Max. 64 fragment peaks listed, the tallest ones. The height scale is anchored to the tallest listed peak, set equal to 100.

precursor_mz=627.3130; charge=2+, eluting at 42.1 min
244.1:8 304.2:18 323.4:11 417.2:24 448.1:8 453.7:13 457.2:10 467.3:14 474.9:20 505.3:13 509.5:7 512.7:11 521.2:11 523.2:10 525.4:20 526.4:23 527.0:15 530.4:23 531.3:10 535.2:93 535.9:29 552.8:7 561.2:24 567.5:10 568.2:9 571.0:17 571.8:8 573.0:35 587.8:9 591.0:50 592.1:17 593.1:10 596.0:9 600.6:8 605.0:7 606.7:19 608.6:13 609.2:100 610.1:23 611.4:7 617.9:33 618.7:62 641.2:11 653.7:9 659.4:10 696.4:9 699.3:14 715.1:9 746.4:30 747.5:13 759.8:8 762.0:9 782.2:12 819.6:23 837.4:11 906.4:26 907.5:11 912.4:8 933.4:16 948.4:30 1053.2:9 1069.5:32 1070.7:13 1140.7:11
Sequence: IAYC[Carbamidomethyl]SELLER
Est. probability: 0.99
Modified residues: carbamidomethylation on C4
Theoretical neutral mass: 1252.6122 Da
Matched intensity: 34%
Backbone bonds with an ion: 8 of 9
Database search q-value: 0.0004
Protein: Carbon monoxide dehydrogenase (acsE, A0A0U3EME7)
Taxon: Eubacterium limosum
Matched peaks: [(304.2, "y2"), (417.2, "y3"), (530.4, "y4"), (659.4, "y5"), (746.4, "y6"), (906.4, "y7"), (453.7, "y7++"), (1069.5, "y8"), (535.2, "y8++"), (571.0, "y9++"), (837.4, "b7"), (618.7, "precursor-H2O++"), (531.3, "y4 isotope"), (747.5, "y6 isotope"), (907.5, "y7 isotope"), (1070.7, "y8 isotope")]

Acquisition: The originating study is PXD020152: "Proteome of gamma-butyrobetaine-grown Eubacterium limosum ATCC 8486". Species of origin: Eubacterium limosum. Proteins were cut into peptides with trypsin. Tandem mass spectra were obtained on Orbitrap Fusion. Fragment tolerance: 0.5 m/z.